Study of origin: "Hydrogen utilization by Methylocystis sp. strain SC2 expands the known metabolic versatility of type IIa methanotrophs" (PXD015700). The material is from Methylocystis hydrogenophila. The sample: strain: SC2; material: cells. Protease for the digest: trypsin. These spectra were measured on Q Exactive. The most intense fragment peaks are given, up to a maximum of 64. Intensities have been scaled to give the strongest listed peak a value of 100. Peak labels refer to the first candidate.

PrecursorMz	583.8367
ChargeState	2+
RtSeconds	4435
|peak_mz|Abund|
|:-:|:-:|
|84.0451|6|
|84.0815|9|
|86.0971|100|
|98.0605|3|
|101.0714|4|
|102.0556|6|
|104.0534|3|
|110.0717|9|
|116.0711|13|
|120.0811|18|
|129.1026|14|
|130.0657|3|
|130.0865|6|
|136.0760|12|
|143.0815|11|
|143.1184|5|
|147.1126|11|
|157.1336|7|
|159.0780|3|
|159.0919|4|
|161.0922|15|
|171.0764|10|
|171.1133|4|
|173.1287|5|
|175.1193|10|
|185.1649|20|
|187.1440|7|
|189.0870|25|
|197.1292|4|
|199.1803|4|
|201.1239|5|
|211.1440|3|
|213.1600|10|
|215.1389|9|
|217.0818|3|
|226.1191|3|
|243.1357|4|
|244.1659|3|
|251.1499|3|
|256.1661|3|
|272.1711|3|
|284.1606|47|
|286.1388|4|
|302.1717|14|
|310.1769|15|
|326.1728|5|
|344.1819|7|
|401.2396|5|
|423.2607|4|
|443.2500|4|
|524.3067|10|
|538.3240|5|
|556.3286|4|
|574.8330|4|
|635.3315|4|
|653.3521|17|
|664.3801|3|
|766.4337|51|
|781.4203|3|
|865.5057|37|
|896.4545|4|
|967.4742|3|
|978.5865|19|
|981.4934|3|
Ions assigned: 147.1126 [y1+], 310.1769 [y2+], 423.2607 [y3+], 524.3067 [y4+], 653.3521 [y5+], 766.4337 [y6+], 865.5057 [y7+], 978.5865 [y8+], 189.0870 [b2+], 302.1717 [b3+], 401.2396 [b4+], 129.1026 [y1-H2O+], 130.0865 [y1-NH3+], 171.0764 [b2-H2O+], 284.1606 [b3-H2O+], 161.0922 [a2+], 574.8330 [precursor-H2O++], 185.1649 [internal-LV-CO], 187.1440 [internal-TL-CO], 197.1292 [internal-TL-H2O], 213.1600 [internal-LV], 215.1389 [internal-TL], 243.1357 [internal-IE], 326.1728 [internal-IET-H2O], 344.1819 [internal-IET], 443.2500 [internal-VIET], 84.0451 [imm. E-H2O], 84.0815 [imm. K-NH3], 86.0971 [imm. L/I], 102.0556 [imm. E], 136.0760 [imm. Y]
Proposed sequence: STLVIETLYK (confidence 99%)
Formula: C54H91N11O17; Calculated monoisotopic mass: 1165.6594 Da; Error: -0.5 ppm; Share of listed intensity explained: 75%; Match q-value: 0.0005; From protein: UvrABC system protein A (uvrA, A0A3G8M435); Location: 688-697; Order not fixed by the main ion series: S1-T2